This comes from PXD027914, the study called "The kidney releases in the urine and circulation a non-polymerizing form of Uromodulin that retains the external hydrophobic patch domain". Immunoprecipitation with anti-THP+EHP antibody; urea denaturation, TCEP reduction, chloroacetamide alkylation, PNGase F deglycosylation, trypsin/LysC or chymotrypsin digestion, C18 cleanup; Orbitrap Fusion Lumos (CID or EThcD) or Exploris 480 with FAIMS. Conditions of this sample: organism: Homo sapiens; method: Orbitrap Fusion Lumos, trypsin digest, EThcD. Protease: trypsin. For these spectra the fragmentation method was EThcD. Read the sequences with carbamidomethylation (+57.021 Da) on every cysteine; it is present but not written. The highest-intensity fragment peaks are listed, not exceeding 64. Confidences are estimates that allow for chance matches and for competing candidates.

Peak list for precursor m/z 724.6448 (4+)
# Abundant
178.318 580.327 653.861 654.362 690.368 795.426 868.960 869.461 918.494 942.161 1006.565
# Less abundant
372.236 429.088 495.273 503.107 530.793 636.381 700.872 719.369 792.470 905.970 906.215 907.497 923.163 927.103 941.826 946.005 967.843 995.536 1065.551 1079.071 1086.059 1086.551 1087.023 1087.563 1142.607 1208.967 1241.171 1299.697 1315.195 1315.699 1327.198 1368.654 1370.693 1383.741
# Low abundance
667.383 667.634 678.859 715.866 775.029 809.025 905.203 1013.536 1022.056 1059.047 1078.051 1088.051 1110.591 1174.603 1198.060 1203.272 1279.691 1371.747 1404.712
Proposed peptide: HLALPSGVDVAVFPPCLHINQVVDGLK (near certain, 99%)
PTMs: only the fixed ones
Elemental formula: C132H211N35O36S
Monoisotopic mass: 2894.5477 Da
Bond coverage: 15 of 26
Neutral mass: 2894.550 Da
Stretches of unproven order: A3-P5, C16-V23, D24-G25
Fragment annotation: 795.426: y14 2+ | 868.960: y15 2+ | 918.494: y16 2+ | 1110.591: y20 2+ | 690.368: z12 2+ | 946.005: z17 2+ | 995.536: z18 2+ | 1174.603: z22 2+ | 1315.195: z25 2+ | 1371.747: z26 2+ | 495.273: b10 2+ | 530.793: b11 2+ | 580.327: b12 2+ | 653.861: b13 2+ | 636.381: c6 | 792.470: c8 | 907.497: c9 | 1006.565: c10 | 1241.171: c23 2+ | 1327.198: c25 2+ | 1383.741: c26 2+ | 654.362: b13 2+ isotope | 869.461: y15 2+ isotope | 1315.699: z25 2+ isotope